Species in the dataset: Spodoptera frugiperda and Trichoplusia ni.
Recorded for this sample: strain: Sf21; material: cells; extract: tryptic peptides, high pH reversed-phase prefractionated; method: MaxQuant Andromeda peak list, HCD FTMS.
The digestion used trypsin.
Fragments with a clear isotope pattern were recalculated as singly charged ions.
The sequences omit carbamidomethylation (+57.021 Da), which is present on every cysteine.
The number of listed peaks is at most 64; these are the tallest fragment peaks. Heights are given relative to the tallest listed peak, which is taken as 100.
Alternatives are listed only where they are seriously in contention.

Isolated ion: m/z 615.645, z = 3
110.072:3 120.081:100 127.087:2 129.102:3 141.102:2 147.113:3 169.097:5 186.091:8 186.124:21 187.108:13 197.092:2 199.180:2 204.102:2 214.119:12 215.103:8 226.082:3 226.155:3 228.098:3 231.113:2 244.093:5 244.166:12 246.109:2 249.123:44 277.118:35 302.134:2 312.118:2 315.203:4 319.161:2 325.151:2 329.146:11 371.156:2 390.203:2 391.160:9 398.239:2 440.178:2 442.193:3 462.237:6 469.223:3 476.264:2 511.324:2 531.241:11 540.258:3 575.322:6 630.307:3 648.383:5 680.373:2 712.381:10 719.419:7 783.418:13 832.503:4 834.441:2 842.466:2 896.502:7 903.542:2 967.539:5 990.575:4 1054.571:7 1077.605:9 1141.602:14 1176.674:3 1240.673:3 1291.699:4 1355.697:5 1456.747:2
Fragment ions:
110.072	Imm-H
120.081	Imm-F
129.102	y1-H2O
141.102	internal AP-CO
147.113	y1
169.097	internal AP
186.124	internal NV-CO
187.108	internal VS
214.119	internal NV
215.103	internal VD
226.082	internal EN-H2O
226.155	y2-H2O
228.098	internal SSA-H2O
244.093	internal EN
244.166	y2
246.109	internal SSA
249.123	a2
277.118	b2
302.134	internal DVS
315.203	y3
329.146	internal NVD
391.160	b3
398.239	y4-CH4SO
462.237	y4
469.223	internal AHLM[Oxidation]
511.324	y5-CH4SO
575.322	y5
648.383	y6-CH4SO
712.381	y6
719.419	y7-CH4SO
783.418	y7
832.503	y8-CH4SO
896.502	y8
903.542	y9-CH4SO
967.539	y9
990.575	y10-CH4SO
1054.571	y10
1077.605	y11-CH4SO
1141.602	y11
1176.674	y12-CH4SO
1240.673	y12
1291.699	y13-CH4SO
1355.697	y13
Matches:
1. FENVDVSSAIAHLM[Oxidation]APK (99%)
Modifications: oxidation on M14 | Elemental formula: C81H129N21O26S | Share of listed intensity explained: 88% | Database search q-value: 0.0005 | Neutral mass: 1843.913 Da